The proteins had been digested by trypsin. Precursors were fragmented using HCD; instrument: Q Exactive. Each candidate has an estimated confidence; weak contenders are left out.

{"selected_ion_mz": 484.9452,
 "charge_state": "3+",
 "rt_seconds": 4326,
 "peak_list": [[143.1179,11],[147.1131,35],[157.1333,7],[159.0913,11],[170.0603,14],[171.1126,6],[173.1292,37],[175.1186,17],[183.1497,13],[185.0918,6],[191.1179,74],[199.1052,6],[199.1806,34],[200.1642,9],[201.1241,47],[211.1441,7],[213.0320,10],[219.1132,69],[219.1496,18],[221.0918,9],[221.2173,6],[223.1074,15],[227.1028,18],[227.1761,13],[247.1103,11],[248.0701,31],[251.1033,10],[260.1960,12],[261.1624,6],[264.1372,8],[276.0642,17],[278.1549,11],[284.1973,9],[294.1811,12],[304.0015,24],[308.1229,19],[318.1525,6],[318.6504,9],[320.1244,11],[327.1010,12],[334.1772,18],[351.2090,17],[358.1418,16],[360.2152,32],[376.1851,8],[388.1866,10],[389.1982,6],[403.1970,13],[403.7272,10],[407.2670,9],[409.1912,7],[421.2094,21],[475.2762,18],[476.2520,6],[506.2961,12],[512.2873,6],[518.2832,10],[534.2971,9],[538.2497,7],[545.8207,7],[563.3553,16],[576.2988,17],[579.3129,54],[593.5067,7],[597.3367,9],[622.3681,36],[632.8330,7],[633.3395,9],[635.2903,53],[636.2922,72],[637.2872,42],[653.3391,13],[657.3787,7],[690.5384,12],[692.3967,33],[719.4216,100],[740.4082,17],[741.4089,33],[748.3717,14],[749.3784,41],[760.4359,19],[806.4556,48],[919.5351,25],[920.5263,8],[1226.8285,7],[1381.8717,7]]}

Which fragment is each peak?
147.1131 (y1), 173.1292 (a2), 201.1241 (b2), 284.1973 (int(GLL)), 308.1229 (int(SYG)), 334.1772 (int(YGL)), 360.2152 (y6++), 403.1970 (b4-H2O), 403.7272 (y7++), 421.2094 (b4), 506.2961 (a5), 534.2971 (b5), 622.3681 (y5), 719.4216 (y6), 806.4556 (y7), 919.5351 (y8)

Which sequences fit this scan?
LSYGLLSPPQLHK
Probability: 99%

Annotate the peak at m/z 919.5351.
For m/z 919.5351, the assignment is y8: the last 8 residues (LSPPQLHK), charge 1+.

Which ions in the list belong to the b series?
b2, b4 and b5.

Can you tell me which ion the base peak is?
The signal at m/z 719.4216 is annotated y6: the last 6 residues (PPQLHK), charge 1+.